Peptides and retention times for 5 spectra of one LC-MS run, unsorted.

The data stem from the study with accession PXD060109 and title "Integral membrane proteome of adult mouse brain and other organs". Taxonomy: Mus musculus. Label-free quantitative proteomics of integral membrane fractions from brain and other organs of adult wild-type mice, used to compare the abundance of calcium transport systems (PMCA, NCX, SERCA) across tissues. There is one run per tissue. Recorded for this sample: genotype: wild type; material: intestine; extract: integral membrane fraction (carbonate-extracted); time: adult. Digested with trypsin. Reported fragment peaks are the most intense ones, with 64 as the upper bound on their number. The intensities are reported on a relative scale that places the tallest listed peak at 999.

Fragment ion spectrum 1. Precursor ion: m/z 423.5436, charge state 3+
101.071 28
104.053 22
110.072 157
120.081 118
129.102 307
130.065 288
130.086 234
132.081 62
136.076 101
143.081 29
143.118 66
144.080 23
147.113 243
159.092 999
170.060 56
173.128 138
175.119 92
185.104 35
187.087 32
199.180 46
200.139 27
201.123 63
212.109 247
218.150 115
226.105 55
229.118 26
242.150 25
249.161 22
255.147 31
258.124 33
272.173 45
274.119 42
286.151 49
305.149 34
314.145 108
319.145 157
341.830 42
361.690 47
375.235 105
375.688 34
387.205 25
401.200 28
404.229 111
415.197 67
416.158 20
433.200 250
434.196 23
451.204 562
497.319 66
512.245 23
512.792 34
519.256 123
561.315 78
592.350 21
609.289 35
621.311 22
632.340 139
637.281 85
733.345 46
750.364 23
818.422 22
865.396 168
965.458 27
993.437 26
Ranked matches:
* [+27.9949]-REHWLDWAK [probable]
Assignments:
147.113 y1
218.150 y2
404.229 y3
519.256 y4
632.340 y5
818.422 y6
185.104 b1
314.145 b2
451.204 b3
226.105 b3²⁺
637.281 b4
319.145 b4²⁺
750.364 b5
375.688 b5²⁺
865.396 b6
433.200 b6²⁺
129.102 y1-H2O
130.086 y1-NH3
200.139 y2-H2O
201.123 y2-NH3
387.205 y3-NH3
401.200 y6-NH3²⁺
733.345 b5-NH3
286.151 a2
609.289 a4
229.118 internal LD
258.124 internal WA
415.197 internal WLD
110.072 immonium H
159.092 immonium W
Elution time: 96.9 minutes

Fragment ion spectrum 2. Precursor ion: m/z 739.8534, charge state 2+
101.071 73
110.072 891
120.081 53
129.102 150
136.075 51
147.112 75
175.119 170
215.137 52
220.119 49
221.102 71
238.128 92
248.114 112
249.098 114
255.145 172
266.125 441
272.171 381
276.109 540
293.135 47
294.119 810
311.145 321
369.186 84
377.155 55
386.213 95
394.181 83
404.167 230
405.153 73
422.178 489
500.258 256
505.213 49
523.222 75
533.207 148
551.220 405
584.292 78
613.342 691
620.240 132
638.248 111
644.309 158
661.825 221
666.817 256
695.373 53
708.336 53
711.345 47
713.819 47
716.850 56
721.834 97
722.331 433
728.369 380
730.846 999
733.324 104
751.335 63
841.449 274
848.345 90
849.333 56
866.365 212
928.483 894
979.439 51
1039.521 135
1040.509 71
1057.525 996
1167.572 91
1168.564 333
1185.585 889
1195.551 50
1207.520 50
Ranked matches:
* [+27.9949]-QHQESLDINNPR [probable]
Assignments:
175.119 y1
272.171 y2
386.213 y3
500.258 y4
613.342 y5
728.369 y6
841.449 y7
928.483 y8
1057.525 y9
1185.585 y10
661.825 y11²⁺
294.119 b2
422.178 b3
551.220 b4
638.248 b5
751.335 b6
866.365 b7
979.439 b8
1207.520 b10
255.145 y2-NH3
369.186 y3-NH3
711.345 y6-NH3
1039.521 y9-H2O
1040.509 y9-NH3
1167.572 y10-H2O
1168.564 y10-NH3
584.292 y10-H2O²⁺
276.109 b2-H2O
404.167 b3-H2O
405.153 b3-NH3
533.207 b4-H2O
620.240 b5-H2O
733.324 b6-H2O
848.345 b7-H2O
849.333 b7-NH3
266.125 a2
394.181 a3
523.222 a4
730.846 p-H2O²⁺
101.071 immonium Q
110.072 immonium H
Elution time: 54.8 minutes

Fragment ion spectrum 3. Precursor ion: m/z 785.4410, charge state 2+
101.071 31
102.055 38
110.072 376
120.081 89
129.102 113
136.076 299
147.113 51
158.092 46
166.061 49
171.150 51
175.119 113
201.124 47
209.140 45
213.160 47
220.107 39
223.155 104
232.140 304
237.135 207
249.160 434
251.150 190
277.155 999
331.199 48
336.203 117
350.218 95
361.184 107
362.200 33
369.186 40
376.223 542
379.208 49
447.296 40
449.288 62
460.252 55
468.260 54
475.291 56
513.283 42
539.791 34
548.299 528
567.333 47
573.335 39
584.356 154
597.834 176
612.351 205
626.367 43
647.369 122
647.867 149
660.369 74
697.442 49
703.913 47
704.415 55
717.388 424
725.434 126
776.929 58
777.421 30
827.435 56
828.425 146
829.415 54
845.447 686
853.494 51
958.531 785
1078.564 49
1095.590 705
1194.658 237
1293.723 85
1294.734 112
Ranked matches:
* YLVVHLQGSLVEGR [secure]
Assignments:
175.119 y1
232.140 y2
361.184 y3
460.252 y4
573.335 y5
660.369 y6
717.388 y7
845.447 y8
958.531 y9
1095.590 y10
548.299 y10²⁺
1194.658 y11
597.834 y11²⁺
1293.723 y12
647.369 y12²⁺
703.913 y13²⁺
277.155 b2
376.223 b3
475.291 b4
612.351 b5
725.434 b6
853.494 b7
158.092 y1-NH3
827.435 y8-H2O
828.425 y8-NH3
1078.564 y10-NH3
539.791 y10-NH3²⁺
249.160 a2
447.296 a4
584.356 a5
697.442 a6
776.929 p-NH3²⁺
201.124 internal SL
209.140 internal VH-CO
213.160 internal LV
223.155 internal HL-CO
237.135 internal VH
251.150 internal HL
336.203 internal VVH
350.218 internal VHL
379.208 internal HLQ
449.288 internal LVVH
101.071 immonium Q
102.055 immonium E
110.072 immonium H
136.076 immonium Y
647.867 y12²⁺ 13C
704.415 y13²⁺ 13C
1294.734 y12 13C
Elution time: 102.7 minutes

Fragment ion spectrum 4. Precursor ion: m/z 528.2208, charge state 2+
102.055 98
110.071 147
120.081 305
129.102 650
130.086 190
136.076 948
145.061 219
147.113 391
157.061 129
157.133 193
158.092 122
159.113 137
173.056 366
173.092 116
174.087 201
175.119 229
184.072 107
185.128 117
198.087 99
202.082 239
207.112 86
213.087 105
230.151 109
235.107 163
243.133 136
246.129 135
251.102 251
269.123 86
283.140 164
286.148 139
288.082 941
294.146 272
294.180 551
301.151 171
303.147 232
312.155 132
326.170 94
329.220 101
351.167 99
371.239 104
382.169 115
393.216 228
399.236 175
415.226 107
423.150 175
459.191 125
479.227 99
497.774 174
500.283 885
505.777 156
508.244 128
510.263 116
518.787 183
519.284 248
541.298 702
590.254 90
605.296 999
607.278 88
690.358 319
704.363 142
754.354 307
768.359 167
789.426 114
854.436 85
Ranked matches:
* N[+0.9840]GDYPDVM[+15.9949]K [secure]
Assignments:
147.113 y1
294.146 y2
393.216 y3
508.244 y4
605.296 y5
768.359 y6
173.056 b2
288.082 b3
129.102 y1-H2O
130.086 y1-NH3
230.151 y2-CH4SO
329.220 y3-CH4SO
541.298 y5-CH4SO
704.363 y6-CH4SO
145.061 a2
312.155 internal PDV
459.191 internal PDVM[+15.9949]
136.076 immonium Y
Elution time: 45.8 minutes

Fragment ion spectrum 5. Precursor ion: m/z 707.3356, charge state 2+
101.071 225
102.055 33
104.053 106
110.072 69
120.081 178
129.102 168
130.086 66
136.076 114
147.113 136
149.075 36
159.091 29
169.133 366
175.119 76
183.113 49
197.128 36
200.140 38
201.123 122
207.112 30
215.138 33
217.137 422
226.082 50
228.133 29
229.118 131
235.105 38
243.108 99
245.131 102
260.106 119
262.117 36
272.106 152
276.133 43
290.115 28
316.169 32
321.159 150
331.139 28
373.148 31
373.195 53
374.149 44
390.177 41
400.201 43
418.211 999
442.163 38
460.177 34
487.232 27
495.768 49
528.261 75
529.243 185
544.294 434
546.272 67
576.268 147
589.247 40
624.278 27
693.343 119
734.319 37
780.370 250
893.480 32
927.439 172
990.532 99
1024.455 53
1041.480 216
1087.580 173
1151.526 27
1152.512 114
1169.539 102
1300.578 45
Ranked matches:
* IMQNFSFQPC[+71.0371]K [probable]
Assignments:
147.113 y1
321.159 y2
418.211 y3
546.272 y4
693.343 y5
780.370 y6
927.439 y7
1041.480 y8
1169.539 y9
1300.578 y10
245.131 b2
487.232 b4
129.102 y1-H2O
130.086 y1-NH3
400.201 y3-H2O
528.261 y4-H2O
529.243 y4-NH3
1024.455 y8-NH3
1151.526 y9-H2O
1152.512 y9-NH3
576.268 y9-H2O²⁺
217.137 a2
207.112 internal FS-CO
235.105 internal FS
243.108 internal QN
260.106 internal MQ
262.117 internal NF
272.106 internal PC[+71.0371]
276.133 internal FQ
374.149 internal MQN
390.177 internal QNF
101.071 immonium Q
104.053 immonium M
120.081 immonium F
Elution time: 88.1 minutes